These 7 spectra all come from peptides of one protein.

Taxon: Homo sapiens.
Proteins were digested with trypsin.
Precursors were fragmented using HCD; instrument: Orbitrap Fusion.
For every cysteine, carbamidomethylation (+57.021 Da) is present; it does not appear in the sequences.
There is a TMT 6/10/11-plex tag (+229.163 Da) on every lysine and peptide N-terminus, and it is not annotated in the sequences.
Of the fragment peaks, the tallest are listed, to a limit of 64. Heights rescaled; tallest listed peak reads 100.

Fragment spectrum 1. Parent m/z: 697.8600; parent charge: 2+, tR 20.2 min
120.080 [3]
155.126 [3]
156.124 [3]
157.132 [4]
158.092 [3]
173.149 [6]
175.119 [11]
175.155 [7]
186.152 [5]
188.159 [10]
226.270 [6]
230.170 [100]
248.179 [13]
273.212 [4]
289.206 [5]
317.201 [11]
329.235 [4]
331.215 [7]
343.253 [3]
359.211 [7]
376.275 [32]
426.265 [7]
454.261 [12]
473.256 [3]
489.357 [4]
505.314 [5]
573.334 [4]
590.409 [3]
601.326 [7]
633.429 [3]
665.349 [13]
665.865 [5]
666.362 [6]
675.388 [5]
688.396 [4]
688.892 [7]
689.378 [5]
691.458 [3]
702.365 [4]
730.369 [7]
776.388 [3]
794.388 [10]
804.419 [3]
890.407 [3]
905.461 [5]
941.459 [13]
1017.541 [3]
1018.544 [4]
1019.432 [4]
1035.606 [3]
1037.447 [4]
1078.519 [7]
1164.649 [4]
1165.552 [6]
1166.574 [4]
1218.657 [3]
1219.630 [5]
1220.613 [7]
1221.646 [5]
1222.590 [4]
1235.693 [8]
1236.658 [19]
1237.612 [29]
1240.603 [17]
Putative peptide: SHFECEK - 99%
Explained peaks: 376.275 y1; 505.314 y2; 665.349 y3; 794.388 y4; 941.459 y5; 1078.519 y6; 317.201 b1; 454.261 b2; 601.326 b3; 730.369 b4; 890.407 b5; 1019.432 b6; 776.388 y4-18; 289.206 a1; 426.265 a2; 573.334 a3; 120.080 F immonium; 230.170 tag ion

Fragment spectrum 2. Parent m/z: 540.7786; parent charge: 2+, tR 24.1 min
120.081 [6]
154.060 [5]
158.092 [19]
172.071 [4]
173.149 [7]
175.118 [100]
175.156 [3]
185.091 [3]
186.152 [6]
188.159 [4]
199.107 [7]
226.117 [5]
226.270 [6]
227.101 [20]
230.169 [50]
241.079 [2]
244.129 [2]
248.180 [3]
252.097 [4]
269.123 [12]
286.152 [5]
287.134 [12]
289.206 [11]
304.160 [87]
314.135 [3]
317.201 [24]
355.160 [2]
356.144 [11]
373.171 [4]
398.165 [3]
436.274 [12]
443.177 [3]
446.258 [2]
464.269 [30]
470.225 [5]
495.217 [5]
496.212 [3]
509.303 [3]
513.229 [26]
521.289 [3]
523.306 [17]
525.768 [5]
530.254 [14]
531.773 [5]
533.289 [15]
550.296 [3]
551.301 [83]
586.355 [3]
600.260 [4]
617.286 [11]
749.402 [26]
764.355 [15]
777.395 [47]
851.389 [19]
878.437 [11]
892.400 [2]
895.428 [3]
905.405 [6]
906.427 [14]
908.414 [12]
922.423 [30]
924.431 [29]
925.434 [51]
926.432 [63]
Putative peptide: SFSPEER - 99%
Explained peaks: 175.118 y1; 304.160 y2; 530.254 y4; 617.286 y5; 764.355 y6; 317.201 b1; 464.269 b2; 551.301 b3; 777.395 b5; 158.092 y1-17; 286.152 y2-18; 287.134 y2-17; 513.229 y4-17; 600.260 y5-17; 446.258 b2-18; 533.289 b3-18; 289.206 a1; 436.274 a2; 523.306 a3; 749.402 a5; 531.773 precursor-18^2; 185.091 int(SP); 199.107 int(PE-28); 227.101 int(PE); 314.135 int(SPE); 356.144 int(PEE); 443.177 int(SPEE); 120.081 F immonium; 230.169 tag ion

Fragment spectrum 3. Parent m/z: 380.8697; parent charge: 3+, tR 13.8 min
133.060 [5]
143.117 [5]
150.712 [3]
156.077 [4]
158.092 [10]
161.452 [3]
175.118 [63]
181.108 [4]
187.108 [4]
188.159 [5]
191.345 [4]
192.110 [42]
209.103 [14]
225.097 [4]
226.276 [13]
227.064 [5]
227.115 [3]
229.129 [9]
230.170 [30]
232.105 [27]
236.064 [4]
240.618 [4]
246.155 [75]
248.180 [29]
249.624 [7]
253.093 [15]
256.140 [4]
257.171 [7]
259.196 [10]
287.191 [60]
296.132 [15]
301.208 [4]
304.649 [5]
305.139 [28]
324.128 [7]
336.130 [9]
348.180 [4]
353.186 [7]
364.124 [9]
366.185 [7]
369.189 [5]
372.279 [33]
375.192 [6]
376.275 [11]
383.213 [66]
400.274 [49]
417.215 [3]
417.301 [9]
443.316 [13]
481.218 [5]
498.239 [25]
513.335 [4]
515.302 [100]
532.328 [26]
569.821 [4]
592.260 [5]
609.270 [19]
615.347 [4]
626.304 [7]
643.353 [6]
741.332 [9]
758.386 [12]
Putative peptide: GLDQDHAR - 99%
Explained peaks: 175.118 y1; 246.155 y2; 383.213 y3; 192.110 y3^2; 498.239 y4; 249.624 y4^2; 626.304 y5; 741.332 y6; 287.191 b1; 400.274 b2; 515.302 b3; 643.353 b4; 758.386 b5; 158.092 y1-17; 229.129 y2-17; 366.185 y3-17; 481.218 y4-17; 240.618 y4-18^2; 609.270 y5-17; 304.649 y5-18^2; 305.139 y5-17^2; 259.196 a1; 372.279 a2; 375.192 precursor-17^3; 181.108 int(HA-28); 209.103 int(HA); 225.097 int(DH-28); 253.093 int(DH); 324.128 int(DHA); 230.170 tag ion

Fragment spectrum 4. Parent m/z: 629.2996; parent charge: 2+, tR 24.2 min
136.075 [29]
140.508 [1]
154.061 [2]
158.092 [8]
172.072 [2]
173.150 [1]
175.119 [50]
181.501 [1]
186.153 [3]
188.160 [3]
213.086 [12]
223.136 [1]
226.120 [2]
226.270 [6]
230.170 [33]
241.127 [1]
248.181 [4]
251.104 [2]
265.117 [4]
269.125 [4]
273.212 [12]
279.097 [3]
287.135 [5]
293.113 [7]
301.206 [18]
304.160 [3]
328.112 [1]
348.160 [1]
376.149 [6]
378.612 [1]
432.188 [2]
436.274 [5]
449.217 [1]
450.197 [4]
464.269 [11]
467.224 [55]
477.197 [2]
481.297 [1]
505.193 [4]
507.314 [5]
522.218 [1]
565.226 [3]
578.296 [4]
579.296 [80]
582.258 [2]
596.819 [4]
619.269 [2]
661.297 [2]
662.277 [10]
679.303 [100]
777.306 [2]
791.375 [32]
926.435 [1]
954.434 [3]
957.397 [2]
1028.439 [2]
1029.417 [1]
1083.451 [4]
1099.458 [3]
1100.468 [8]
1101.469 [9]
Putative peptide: AYDPDYER - 99%
Explained peaks: 175.119 y1; 304.160 y2; 467.224 y3; 679.303 y5; 957.397 y7; 301.206 b1; 464.269 b2; 579.296 b3; 791.375 b5; 954.434 b6; 158.092 y1-17; 287.135 y2-17; 449.217 y3-18; 450.197 y3-17; 565.226 y4-17; 661.297 y5-18; 662.277 y5-17; 777.306 y6-17; 273.212 a1; 436.274 a2; 213.086 int(DP); 251.104 int(YD-28); 265.117 int(YE-28); 279.097 int(YD); 293.113 int(YE); 328.112 int(DPD); 376.149 int(YDP); 505.193 int(PDYE); 136.075 Y immonium; 230.170 tag ion

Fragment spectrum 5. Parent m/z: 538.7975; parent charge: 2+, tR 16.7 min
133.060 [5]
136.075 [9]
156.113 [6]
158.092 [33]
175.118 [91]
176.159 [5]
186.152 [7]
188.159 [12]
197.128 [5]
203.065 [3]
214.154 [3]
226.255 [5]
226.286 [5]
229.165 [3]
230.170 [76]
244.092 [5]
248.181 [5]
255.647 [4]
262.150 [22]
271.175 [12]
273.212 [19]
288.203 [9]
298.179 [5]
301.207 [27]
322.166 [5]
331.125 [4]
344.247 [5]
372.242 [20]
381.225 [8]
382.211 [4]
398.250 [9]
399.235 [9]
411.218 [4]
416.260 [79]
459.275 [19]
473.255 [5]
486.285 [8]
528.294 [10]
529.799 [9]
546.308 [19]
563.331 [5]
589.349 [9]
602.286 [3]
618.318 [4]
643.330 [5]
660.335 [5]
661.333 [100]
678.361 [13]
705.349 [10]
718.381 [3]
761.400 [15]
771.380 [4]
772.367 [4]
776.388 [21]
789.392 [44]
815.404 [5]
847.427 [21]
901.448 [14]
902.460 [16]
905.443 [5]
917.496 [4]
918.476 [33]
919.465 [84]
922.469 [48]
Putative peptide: AASSDQLR - 99%
Explained peaks: 175.118 y1; 288.203 y2; 416.260 y3; 618.318 y5; 705.349 y6; 776.388 y7; 301.207 b1; 372.242 b2; 459.275 b3; 546.308 b4; 661.333 b5; 789.392 b6; 158.092 y1-17; 271.175 y2-17; 398.250 y3-18; 399.235 y3-17; 528.294 b4-18; 771.380 b6-18; 772.367 b6-17; 273.212 a1; 344.247 a2; 761.400 a6; 203.065 int(SD); 244.092 int(DQ); 331.125 int(SDQ); 230.170 tag ion

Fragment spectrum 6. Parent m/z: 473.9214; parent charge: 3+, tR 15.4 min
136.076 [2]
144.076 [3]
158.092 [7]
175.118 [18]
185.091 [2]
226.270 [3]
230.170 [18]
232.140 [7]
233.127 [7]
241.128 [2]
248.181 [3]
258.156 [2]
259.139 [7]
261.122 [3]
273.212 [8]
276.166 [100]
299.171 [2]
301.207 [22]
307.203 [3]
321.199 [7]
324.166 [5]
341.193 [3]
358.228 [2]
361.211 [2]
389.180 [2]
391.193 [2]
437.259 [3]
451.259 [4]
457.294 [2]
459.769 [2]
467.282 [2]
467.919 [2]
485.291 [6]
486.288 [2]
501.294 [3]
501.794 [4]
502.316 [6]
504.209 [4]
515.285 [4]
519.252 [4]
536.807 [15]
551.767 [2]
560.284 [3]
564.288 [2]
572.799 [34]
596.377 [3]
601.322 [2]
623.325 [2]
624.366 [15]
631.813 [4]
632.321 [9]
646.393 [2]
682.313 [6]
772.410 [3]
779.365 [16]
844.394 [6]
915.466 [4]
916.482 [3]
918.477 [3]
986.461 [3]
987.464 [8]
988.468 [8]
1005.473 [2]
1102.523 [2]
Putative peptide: APSRPYQDTR - 99%
Explained peaks: 175.118 y1; 276.166 y2; 391.193 y3; 519.252 y4; 682.313 y5; 779.365 y6; 560.284 y9^2; 301.207 b1; 485.291 b3; 321.199 b4^2; 451.259 b6^2; 515.285 b7^2; 572.799 b8^2; 623.325 b9^2; 158.092 y1-17; 258.156 y2-18; 259.139 y2-17; 1005.473 y8-17; 1102.523 y9-17; 551.767 y9-17^2; 467.282 b3-18; 624.366 b4-17; 361.211 b5-17^2; 564.288 b8-17^2; 273.212 a1; 457.294 a3; 467.919 precursor-18^3; 185.091 int(PS); 233.127 int(PY-28); 261.122 int(PY); 341.193 int(PSR); 389.180 int(PYQ); 504.209 int(PYQD); 136.076 Y immonium; 230.170 tag ion

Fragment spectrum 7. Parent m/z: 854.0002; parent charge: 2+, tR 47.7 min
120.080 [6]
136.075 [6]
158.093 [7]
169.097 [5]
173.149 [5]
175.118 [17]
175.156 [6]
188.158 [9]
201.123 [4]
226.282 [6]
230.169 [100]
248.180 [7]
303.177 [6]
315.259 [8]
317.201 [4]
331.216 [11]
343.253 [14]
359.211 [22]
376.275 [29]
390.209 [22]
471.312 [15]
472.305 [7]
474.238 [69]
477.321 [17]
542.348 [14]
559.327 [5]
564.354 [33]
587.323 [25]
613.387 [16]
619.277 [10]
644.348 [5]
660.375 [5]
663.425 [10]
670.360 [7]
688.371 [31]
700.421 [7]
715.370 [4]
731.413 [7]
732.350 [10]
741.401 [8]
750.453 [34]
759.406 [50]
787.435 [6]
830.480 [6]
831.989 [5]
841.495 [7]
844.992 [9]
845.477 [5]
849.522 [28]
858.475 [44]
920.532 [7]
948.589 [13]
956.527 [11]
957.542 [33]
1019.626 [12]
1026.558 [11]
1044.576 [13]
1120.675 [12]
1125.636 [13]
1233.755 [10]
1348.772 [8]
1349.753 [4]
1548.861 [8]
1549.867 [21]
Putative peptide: EDLTAVVSVSTK - 99%
Explained peaks: 376.275 y1; 477.321 y2; 564.354 y3; 663.425 y4; 750.453 y5; 849.522 y6; 948.589 y7; 1019.626 y8; 1120.675 y9; 1233.755 y10; 1348.772 y11; 359.211 b1; 474.238 b2; 587.323 b3; 688.371 b4; 759.406 b5; 858.475 b6; 957.542 b7; 1044.576 b8; 670.360 b4-18; 741.401 b5-18; 1026.558 b8-18; 1125.636 b9-18; 331.216 a1; 559.327 a3; 660.375 a4; 731.413 a5; 830.480 a6; 844.992 precursor-18^2; 845.477 precursor-17^2; 230.169 tag ion

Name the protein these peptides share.
Tight junction protein 2 (TJP2, Q9UDY2).

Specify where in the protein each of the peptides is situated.
GLDQDHAR (204-211), AYDPDYER (256-263), SFSPEER (413-419), SHFECEK (611-617), EDLTAVVSVSTK (704-715), AASSDQLR (976-983), APSRPYQDTR (1145-1154).

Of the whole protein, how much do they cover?
covered=60; length=1190 residues; coverage=5%